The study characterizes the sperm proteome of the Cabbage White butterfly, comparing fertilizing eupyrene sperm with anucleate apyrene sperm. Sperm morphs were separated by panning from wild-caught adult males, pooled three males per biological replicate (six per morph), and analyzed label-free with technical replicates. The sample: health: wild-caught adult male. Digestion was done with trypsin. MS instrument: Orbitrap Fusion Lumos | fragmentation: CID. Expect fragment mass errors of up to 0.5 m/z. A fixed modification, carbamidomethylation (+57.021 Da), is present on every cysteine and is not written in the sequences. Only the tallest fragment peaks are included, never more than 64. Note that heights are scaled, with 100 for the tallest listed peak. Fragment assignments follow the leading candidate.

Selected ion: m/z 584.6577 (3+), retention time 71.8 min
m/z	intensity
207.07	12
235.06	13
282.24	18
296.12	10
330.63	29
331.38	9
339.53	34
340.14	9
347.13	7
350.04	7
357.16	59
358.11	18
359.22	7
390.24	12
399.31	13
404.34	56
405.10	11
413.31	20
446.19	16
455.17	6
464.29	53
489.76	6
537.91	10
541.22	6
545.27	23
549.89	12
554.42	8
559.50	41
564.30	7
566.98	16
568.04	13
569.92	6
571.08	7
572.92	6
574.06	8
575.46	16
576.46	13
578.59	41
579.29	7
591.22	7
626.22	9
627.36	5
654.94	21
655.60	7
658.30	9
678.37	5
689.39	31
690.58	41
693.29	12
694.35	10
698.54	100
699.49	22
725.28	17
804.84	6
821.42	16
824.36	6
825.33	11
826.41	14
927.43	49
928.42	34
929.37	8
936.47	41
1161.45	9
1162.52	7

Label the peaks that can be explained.
y8 (927.43); y8²⁺ (464.29); y9²⁺ (537.91); y12²⁺ (698.54); b3 (357.16); b5 (591.22); b5²⁺ (296.12); b6 (678.37); b6²⁺ (339.53); b7 (825.33); b7²⁺ (413.31); b11²⁺ (654.94); b12²⁺ (690.58); b7-H2O²⁺ or b10³⁺ (404.34); precursor-H2O³⁺ (578.59); b3 M+1 (358.11); y8 M+1 (928.42)

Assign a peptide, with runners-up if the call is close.
* RAEPHSFPWTVAILK [high, 99%]

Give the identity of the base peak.
Ion y12²⁺ is the peak at m/z 698.54: the last 12 residues (PHSFPWTVAILK), charge 2+.

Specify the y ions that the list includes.
y8, y9 and y12.

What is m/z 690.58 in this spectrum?
What appears at m/z 690.58 is b12²⁺, namely the first 12 residues (RAEPHSFPWTVA), charge 2+.

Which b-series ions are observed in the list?
b3, b5, b6, b7, b11 and b12.